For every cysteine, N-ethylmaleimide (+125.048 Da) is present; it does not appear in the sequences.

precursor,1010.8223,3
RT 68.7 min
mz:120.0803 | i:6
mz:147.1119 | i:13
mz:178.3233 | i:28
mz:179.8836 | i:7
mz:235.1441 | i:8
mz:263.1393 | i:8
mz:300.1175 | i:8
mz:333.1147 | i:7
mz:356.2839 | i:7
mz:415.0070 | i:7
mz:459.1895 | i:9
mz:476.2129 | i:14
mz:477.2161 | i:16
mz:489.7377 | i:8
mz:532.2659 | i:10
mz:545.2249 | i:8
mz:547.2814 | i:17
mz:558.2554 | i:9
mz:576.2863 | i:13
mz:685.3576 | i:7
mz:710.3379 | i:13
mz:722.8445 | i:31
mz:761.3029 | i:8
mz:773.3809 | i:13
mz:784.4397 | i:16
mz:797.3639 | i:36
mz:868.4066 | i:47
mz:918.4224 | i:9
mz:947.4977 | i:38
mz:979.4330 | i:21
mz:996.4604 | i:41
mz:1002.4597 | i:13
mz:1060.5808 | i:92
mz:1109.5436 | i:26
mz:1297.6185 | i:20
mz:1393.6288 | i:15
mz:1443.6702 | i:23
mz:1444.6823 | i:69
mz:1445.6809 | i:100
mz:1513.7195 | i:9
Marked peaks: y1 147.1119, a2 235.1441, b2 263.1393, int PDS 300.1175, y9-H2O^2 489.7377, y5 547.2814, b6 685.3576, y6 710.3379, b7 784.4397, y7 797.3639, y8 868.4066, b8 947.4977, y9-NH3 979.4330, y9 996.4604, b9 1060.5808, y10 1109.5436, y12 1297.6185, y14 1513.7195
Peptide matches:
1) VYVVSHVYLPDSSASESTIQASYDDAVK [0.99]
Modified residues: none
Monoisotopic mass: 3029.4506 Da
Precursor error: -1.8 ppm
Intensity explained: 51%
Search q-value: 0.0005
From protein: ADC synthase (FGENESH: predicted gene_7.14, A0A0K3CFQ4)
Species: Rhodotorula toruloides
Observed mass: 3029.445 Da

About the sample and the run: The study's record names Yarrowia lipolytica and Rhodotorula toruloides. Conditions of this sample: strain: IFO0880; material: cells; method: label-free data-dependent acquisition, Orbitrap Fusion Lumos. Digestion enzyme: trypsin. Fragmented using HCD.